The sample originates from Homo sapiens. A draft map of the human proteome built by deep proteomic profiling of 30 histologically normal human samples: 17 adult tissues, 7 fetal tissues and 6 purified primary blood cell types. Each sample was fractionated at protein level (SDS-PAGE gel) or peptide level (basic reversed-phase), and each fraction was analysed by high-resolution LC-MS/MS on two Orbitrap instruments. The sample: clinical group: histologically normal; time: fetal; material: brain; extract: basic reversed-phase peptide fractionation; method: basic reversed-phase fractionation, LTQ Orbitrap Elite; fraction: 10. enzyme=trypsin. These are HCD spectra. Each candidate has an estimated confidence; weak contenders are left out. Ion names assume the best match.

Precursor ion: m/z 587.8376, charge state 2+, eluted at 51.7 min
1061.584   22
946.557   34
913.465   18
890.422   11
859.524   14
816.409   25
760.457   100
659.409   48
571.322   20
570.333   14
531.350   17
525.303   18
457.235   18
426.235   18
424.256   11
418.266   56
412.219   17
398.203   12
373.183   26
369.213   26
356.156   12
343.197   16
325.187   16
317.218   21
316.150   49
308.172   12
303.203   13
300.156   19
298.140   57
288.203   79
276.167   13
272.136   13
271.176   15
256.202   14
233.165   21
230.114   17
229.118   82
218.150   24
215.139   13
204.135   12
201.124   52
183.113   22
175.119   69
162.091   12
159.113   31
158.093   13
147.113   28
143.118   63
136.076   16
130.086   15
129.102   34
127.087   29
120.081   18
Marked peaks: 147.113 (y1+) | 218.150 (y2+) | 317.218 (y3+) | 418.266 (y4+) | 531.350 (y5+) | 659.409 (y7+) | 760.457 (y8+) | 859.524 (y9+) | 946.557 (y10+) | 1061.584 (y11+) | 229.118 (b2+) | 316.150 (b3+) | 129.102 (y1-H2O+) | 130.086 (y1-NH3+) | 298.140 (b3-H2O+) | 201.124 (a2+) | 215.139 (internal IT) | 230.114 (internal TGA) | 343.197 (internal TGAI)
Rank 1: IDSVTGAITVAK 0.99
Elemental formula: C51H91N13O18
Mass error: +0.1 ppm
Backbone bonds with an ion: 10 of 11
Source protein: Protocadherin Fat 4 (FAT4, Q6V0I7)
Location: 2204-2215
Protein's organism: Homo sapiens
Stretches of unproven order: G6-A7